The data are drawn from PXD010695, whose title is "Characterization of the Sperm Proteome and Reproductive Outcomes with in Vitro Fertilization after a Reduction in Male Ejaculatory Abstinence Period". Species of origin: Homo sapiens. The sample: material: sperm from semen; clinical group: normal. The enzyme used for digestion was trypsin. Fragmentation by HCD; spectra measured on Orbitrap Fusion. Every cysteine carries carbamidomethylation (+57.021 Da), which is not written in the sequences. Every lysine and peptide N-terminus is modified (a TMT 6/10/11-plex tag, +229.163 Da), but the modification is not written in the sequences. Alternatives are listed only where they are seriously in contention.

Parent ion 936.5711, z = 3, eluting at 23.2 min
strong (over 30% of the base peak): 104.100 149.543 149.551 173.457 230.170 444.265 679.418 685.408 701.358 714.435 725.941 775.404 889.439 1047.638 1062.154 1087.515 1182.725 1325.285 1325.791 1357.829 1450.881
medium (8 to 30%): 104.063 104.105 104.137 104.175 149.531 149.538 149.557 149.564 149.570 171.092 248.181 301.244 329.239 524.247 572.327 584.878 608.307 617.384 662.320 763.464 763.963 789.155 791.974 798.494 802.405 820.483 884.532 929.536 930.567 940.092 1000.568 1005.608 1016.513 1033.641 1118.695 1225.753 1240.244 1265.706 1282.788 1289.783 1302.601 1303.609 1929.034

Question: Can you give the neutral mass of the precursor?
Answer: 2806.691 Da, which is the difference m/z − 1.00728 multiplied by 3.

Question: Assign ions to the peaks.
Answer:
mz,ion
617.384,y4
714.435,y5 +P
584.878,y7^2 +PK
1282.788,y9 +GG
1450.881,y11 +PA
725.941,y11^2
940.092,y13^2 +AK
1005.608,y14^2 +M
1062.154,y15^2 +I
1118.695,y16^2 +I
1182.725,y17^2 +Q
1240.244,y18^2 +D
329.239,b1 +V
444.265,b2 +D
572.327,b3 +Q
685.408,b4 +I
798.494,b5 +I
929.536,b6 +M
1000.568,b7 +A
1357.829,b8 +K
679.418,b8^2
763.464,b10^2 +PA
791.974,b11^2 +G
820.483,b12^2 +G
1047.638,b14^2 +PK
301.244,a1
930.567,precursor-18^3
230.170,tag ion
763.963,b10^2 isotope

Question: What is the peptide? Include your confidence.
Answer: VDQIIMAKPAGGPKPPSGK 99%